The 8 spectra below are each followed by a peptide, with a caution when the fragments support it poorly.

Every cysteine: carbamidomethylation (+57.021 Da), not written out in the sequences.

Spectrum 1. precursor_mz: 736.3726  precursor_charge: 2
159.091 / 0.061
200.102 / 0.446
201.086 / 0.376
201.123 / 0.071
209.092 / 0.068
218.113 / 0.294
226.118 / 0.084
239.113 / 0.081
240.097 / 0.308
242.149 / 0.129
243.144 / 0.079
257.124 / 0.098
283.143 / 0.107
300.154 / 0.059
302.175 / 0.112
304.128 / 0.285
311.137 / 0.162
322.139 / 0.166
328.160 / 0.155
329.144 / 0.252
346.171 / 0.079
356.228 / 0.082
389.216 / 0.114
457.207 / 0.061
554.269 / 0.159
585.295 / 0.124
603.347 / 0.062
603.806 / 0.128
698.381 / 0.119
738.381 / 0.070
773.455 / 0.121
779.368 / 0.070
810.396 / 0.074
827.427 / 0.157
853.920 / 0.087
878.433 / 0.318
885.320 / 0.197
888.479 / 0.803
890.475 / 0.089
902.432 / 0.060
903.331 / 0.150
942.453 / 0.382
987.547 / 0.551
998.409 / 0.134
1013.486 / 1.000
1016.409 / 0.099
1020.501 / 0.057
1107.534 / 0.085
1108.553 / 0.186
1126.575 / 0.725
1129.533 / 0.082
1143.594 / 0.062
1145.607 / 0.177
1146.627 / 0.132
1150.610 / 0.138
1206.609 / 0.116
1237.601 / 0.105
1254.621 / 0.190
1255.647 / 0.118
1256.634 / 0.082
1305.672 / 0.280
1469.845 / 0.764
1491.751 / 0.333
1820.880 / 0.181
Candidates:
1. NKLNDLEDALQQA (secure)
Theoretical neutral mass: 1470.7314 Da
Precursor error: -0.5 ppm
From protein: Keratin, type II cytoskeletal 1 (KRT1, P04264)
Taxon: Homo sapiens
What each peak is: y2-H2O 200.10 | y2-NH3 201.09 | y2 218.11 | b2-NH3 226.12 | b2 243.14 | internal DAL 300.15 | y3-H2O 328.16 | y3-NH3 329.14 | y3 346.17 | b3 356.23 | b5 585.30 | b6 698.38 | b7-NH3 810.40 | b7 827.43 | b8 942.45 | b9 1013.49 | b10-H2O 1108.55 | b10 1126.58 | b11-NH3 1237.60 | b11 1254.62

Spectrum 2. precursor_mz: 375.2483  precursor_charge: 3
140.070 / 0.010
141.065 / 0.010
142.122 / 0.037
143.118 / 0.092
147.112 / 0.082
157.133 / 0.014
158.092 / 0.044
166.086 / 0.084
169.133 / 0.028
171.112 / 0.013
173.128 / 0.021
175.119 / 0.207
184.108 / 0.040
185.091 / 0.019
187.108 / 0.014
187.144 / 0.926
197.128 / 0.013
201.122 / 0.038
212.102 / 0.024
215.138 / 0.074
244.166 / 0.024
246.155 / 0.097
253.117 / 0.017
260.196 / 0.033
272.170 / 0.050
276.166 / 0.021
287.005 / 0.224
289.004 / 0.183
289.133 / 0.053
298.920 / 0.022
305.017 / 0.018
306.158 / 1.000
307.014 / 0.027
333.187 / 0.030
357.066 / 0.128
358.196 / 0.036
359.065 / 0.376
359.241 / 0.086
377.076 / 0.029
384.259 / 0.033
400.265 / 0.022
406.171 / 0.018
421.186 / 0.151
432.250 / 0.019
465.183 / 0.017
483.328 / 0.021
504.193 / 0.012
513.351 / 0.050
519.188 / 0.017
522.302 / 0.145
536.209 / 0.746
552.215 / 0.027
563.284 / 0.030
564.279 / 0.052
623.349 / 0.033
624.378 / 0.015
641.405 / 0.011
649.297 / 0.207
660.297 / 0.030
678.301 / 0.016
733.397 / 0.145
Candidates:
1. AK[Methyl]AVVQLKPR (uncertain)
What each peak is: y1-NH3 158.09 | y1 175.12 | b2-NH3 197.13 | y2 272.17 | b4 384.26 | y3 400.27 | b5 483.33 | y4 513.35 | y5-NH3 624.38 | y5 641.41

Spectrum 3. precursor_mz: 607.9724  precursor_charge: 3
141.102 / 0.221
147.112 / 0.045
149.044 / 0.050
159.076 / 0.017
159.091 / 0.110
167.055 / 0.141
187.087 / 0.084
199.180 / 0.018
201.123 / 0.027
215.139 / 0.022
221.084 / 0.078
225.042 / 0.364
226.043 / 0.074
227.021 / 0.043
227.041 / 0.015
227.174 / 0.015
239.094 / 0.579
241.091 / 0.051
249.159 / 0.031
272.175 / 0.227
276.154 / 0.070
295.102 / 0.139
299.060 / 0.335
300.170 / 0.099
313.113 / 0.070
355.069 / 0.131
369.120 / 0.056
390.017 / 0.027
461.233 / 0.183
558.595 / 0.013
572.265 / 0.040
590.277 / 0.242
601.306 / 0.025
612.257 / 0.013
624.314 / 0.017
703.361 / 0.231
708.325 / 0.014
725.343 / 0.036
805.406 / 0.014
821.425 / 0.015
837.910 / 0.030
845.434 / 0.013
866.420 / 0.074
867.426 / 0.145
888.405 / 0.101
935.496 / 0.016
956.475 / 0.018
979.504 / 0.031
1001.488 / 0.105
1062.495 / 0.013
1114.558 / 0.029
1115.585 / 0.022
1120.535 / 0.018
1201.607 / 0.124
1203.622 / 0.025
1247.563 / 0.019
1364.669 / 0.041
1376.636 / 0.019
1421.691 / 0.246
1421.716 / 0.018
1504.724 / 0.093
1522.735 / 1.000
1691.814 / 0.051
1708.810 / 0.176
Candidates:
1. LWTGYSLLYLEGQEK with a sodium ion in place of a proton (+21.982 Da) (unlocalised) (probable)
From protein: Collagen alpha-4(IV) chain (COL4A4, P53420)
Taxon: Homo sapiens
What each peak is: y1 147.11 | internal TG 159.08 | W immonium 159.09 | internal LL-CO 199.18 | internal SL 201.12 | internal LL 227.17 | a2 272.18 | y2 276.15 | b2 300.17 | y4 461.23 | y10(2+) 601.31 | y5 612.26 | b6 708.33 | y6 725.34 | b7 821.43 | y7 888.41 | y8 1001.49 | y10 1201.61 | y11 1364.67 | y12 1421.69 | y13-H2O 1504.72 | y13 1522.74 | y14 1708.81

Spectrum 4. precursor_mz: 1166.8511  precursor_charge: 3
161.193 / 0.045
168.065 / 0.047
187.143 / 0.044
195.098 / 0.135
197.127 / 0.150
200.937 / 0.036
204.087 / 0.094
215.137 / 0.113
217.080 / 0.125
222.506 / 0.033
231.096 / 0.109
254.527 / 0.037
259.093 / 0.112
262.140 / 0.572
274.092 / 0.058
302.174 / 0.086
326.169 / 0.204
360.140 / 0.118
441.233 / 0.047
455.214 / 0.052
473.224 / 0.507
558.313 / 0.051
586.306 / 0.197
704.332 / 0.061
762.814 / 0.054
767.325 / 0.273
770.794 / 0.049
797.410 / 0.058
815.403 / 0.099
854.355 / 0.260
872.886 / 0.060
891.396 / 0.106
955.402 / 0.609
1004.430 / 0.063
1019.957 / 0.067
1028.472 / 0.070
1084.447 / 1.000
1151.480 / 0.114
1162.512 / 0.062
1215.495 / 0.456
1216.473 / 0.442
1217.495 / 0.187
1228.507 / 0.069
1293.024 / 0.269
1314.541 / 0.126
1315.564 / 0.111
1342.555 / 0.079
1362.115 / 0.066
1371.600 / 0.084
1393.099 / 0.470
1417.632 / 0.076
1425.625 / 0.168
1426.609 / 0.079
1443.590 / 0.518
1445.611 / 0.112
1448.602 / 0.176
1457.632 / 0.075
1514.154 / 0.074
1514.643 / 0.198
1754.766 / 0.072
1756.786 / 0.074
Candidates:
1. LTEELQTVEN[Deamidated]GYHDNPTLEVMETSSEM[Oxidation]QEK (favoured)
2. LTEELQTVENGYHDN[Deamidated]PTLEVMETSSEM[Oxidation]QEK (outside chance)
The fragments leave the site open.
From protein: Podocalyxin (PODXL, O00592)
Taxon: Homo sapiens
What each peak is, taking the likeliest candidate: a2 187.14 | b2-H2O 197.13 | b2 215.14 | internal SE 217.08 | internal TE 231.10 | internal EE 259.09 | b3-H2O 326.17 | internal TEE 360.14 | internal PTLE 441.23 | b4-H2O 455.21 | b4 473.22 | a5 558.31 | b5 586.31 | y6 767.33 | b7-H2O 797.41 | b7 815.40 | y7 854.36 | b15(2+) 872.89 | y8-CH4SO 891.40 | y8 955.40 | b18-NH3(2+) 1019.96 | b18(2+) 1028.47 | y9 1084.45 | y10-CH4SO 1151.48 | y10 1215.50 | y21(2+) 1228.51 | y22(2+) 1293.02 | y11 1314.54 | y23(2+) 1342.56 | y24(2+) 1393.10 | y12 1443.59 | y25-NH3(2+) 1448.60 | y15 1754.77

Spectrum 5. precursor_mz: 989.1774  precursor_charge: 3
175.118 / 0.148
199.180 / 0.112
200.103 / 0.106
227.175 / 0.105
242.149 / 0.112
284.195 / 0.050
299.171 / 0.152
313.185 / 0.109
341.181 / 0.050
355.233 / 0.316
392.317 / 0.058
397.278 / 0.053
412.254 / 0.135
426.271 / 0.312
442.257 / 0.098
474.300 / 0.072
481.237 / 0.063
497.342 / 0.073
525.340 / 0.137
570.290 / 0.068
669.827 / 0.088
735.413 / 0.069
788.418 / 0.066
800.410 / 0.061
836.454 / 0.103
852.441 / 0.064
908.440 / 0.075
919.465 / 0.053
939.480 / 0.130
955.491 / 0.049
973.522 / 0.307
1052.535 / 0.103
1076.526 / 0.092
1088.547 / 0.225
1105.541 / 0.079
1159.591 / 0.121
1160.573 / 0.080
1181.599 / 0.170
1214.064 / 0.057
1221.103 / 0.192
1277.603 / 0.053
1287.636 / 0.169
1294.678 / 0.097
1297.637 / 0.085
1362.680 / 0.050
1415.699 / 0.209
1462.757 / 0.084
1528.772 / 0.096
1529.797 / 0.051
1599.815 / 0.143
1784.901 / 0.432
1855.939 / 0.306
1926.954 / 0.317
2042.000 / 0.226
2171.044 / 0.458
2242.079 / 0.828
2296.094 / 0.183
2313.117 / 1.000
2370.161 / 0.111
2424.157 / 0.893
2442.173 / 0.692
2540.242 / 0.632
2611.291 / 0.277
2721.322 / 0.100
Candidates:
1. ILQAVQAAEDAAGQALQQADHTW[Trp->Kynurenin]ATVVR (probable)
Theoretical neutral mass: 2964.5053 Da
Precursor error: +1.7 ppm
From protein: Laminin subunit alpha-5 (LAMA5, O15230)
Taxon: Homo sapiens
What each peak is: y1 175.12 | a2 199.18 | internal QA 200.10 | b2 227.18 | internal LQ 242.15 | internal QAV 299.17 | internal LQA 313.19 | b3 355.23 | internal LQAV 412.25 | b4 426.27 | y4 474.30 | a5 497.34 | b5 525.34 | y6 735.41 | y14(2+) 800.41 | y7 836.45 | y17-H2O(2+) 919.47 | y8 973.52 | y9 1088.55 | y10 1159.59 | y23(2+) 1221.10 | y11 1287.64 | y25-NH3(2+) 1297.64 | y12 1415.70 | y13 1528.77 | y14 1599.82 | y16 1784.90 | y17 1855.94 | y19 2042.00 | y20 2171.04 | y21 2242.08 | y22-NH3 2296.09 | y22 2313.12 | y23-NH3 2424.16 | y24 2540.24 | y25 2611.29 | y26-H2O 2721.32

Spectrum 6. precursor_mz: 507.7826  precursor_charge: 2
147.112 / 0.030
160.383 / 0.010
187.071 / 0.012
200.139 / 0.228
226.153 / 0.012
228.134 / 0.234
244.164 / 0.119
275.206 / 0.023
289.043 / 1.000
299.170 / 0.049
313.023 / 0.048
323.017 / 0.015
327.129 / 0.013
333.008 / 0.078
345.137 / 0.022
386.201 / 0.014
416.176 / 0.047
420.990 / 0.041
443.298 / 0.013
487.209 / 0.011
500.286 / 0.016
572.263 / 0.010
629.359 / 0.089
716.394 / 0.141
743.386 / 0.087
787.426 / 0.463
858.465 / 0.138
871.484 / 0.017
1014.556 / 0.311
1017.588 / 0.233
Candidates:
1. K[Formyl]AASGEAKPK (probable)
Theoretical neutral mass: 1013.5506 Da
Precursor error: +0.1 ppm
What each peak is: y1 147.11 | internal GE 187.07 | a2 200.14 | y2-H2O 226.15 | b2 228.13 | y2 244.16 | b3 299.17 | internal ASGE 345.14 | b4 386.20 | y4 443.30 | b6 572.26 | y6 629.36 | y7 716.39 | y8 787.43 | y9 858.47 | precursor 1014.56

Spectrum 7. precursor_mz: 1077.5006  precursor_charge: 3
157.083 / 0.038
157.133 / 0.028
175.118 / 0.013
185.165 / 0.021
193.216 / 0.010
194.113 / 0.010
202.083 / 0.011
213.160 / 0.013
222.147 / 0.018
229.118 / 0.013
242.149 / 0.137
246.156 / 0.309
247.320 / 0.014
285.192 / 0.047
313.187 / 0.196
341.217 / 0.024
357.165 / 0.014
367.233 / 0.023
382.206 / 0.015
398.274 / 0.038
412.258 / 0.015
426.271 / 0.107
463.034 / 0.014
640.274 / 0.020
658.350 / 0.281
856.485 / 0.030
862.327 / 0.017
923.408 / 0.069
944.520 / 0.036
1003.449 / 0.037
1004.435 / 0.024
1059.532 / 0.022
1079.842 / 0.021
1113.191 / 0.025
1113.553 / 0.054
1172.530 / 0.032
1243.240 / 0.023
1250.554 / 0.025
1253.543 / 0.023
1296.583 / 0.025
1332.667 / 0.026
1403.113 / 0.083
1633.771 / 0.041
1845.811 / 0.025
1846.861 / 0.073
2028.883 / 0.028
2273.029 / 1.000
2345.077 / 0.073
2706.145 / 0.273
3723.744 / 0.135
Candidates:
1. ALGALVDSCAPGLCPDWDSWDASKPVTN[Deamidated]AR (secure)
Theoretical neutral mass: 3229.4808 Da
Precursor error: -0.3 ppm
From protein: Filamin-A (FLNA, P21333)
Taxon: Homo sapiens
What each peak is: a2 157.13 | y1 175.12 | internal LV-CO 185.17 | internal LV 213.16 | b3 242.15 | y2 246.16 | a4 285.19 | b4 313.19 | internal GALV 341.22 | a5 398.27 | b5 426.27 | internal PGLCPD 640.27 | y6 658.35 | y16(2+) 923.41 | y9 944.52 | y17(2+) 1003.45 | y10 1059.53 | y21(2+) 1172.53 | y12 1332.67 | y25(2+) 1403.11 | y14 1633.77 | y16 1845.81 | y20 2273.03 | y24 2706.15

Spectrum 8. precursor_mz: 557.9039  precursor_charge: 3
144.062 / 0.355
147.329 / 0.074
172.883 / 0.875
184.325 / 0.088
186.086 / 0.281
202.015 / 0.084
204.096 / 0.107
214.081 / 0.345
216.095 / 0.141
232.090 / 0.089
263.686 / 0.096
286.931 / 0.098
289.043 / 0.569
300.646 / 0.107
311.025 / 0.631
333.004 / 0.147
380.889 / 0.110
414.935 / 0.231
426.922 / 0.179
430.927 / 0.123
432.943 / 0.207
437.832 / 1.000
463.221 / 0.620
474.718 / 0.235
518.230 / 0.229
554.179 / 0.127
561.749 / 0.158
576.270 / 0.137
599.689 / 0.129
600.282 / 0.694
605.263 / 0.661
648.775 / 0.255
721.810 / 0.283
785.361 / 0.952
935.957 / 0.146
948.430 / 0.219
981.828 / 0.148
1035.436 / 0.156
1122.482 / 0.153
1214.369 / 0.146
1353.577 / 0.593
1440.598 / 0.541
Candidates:
1. GSSSGSSSSYGQHGSGSR (secure)
Theoretical neutral mass: 1670.6881 Da
Precursor error: +1.1 ppm
From protein: Hornerin (HRNR, Q86YZ3)
Taxon: Homo sapiens
What each peak is: internal GQ 186.09 | a3 204.10 | b3-H2O 214.08 | b3 232.09 | y6(2+) 300.65 | y5 463.22 | y9(2+) 474.72 | y10(2+) 518.23 | y11(2+) 561.75 | y6 600.28 | y12(2+) 605.26 | y13(2+) 648.78 | y8 785.36 | y9 948.43 | y11 1122.48 | y14 1353.58 | y15 1440.60

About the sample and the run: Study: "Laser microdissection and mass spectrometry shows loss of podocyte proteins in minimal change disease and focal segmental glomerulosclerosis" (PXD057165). The biological material was derived from Homo sapiens. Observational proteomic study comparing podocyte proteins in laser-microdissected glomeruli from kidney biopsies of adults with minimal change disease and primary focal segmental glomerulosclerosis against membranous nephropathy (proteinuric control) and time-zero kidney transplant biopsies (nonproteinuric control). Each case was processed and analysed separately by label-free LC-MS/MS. The peptides result from digestion with trypsin. Mass spectrometer: Q Exactive.